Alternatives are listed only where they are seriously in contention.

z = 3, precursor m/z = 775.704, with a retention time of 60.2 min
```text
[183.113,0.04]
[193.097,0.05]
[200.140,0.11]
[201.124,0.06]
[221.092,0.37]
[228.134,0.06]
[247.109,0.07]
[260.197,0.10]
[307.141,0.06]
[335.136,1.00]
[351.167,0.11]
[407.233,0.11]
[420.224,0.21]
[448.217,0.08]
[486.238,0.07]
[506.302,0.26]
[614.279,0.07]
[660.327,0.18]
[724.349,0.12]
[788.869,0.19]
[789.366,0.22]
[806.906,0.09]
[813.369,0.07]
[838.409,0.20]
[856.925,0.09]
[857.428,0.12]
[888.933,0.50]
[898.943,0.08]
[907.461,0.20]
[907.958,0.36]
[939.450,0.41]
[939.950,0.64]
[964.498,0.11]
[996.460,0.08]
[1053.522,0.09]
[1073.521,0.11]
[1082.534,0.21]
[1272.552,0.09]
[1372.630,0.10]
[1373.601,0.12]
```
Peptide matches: {"YGNLTTVEEGDRPTNGDVM[Oxidation]IK": "confident, 99%"}
Chemical formula: C97H157N27O37S | Protein match: Transmembrane protein (THAPSDRAFT_21327, B8BUP2) | Neutral mass: 2324.090 Da
Fragment matches: 260.197: y2, 407.233: y3, 506.302: y4, 724.349: y13^2+, 788.869: y14^2+, 838.409: y15^2+, 888.933: y16^2+, 939.450: y17^2+, 221.092: b2, 335.136: b3, 448.217: b4, 856.925: y16-CH4SO^2+, 193.097: a2, 307.141: a3, 420.224: a4, 183.113: internal TV-H2O, 200.140: internal NL-CO, 201.124: internal TV, 228.134: internal NL, 247.109: internal VM[Oxidation], 789.366: y14^2+ iso1, 857.428: y16-CH4SO^2+ iso1, 939.950: y17^2+ iso1

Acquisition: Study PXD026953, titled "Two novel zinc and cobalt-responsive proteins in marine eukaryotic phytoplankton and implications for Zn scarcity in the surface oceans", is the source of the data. The sample: organism: Thalassiosira pseudonana; strain: CCMP1335; material: whole cells; treatment: cobalt added (no zinc); time: log phase; medium: EDTA-buffered trace metal seawater medium. The digesting enzyme was trypsin. Data were collected on Q Exactive.